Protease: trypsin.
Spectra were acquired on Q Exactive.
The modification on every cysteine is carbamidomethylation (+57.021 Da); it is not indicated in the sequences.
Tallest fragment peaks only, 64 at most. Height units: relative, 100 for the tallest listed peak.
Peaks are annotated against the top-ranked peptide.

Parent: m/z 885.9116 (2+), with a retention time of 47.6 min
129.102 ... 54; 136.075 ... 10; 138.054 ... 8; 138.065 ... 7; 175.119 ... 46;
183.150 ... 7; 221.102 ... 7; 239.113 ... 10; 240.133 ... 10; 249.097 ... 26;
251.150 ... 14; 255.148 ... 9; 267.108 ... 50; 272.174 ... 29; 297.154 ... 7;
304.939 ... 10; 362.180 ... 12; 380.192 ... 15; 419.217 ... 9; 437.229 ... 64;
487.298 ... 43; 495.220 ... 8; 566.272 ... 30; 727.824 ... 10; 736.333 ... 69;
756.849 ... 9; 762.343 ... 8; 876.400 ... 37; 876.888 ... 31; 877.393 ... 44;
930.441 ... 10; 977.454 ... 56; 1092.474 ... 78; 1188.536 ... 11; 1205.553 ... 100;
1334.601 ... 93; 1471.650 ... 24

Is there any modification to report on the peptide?
No, there is none to report.

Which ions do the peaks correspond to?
[(175.119, "y1"), (239.113, "internal HE-CO"), (249.097, "internal HE-H2O"), (251.150, "internal LH"), (267.108, "internal HE"), (272.174, "a2"), (362.180, "internal LHE-H2O"), (380.192, "internal LHE"), (419.217, "b3-H2O"), (437.229, "b3"), (487.298, "y4"), (495.220, "internal HEID"), (566.272, "b4"), (727.824, "y12-NH3²⁺"), (736.333, "y12²⁺"), (876.400, "y7"), (877.393, "precursor-NH3²⁺"), (977.454, "y8"), (1092.474, "y9"), (1188.536, "y10-NH3"), (1205.553, "y10"), (1334.601, "y11"), (1471.650, "y12")]

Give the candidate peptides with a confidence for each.
WLHEIDTNCDVVNR
Certainty: 99%
Lower-ranked matches: -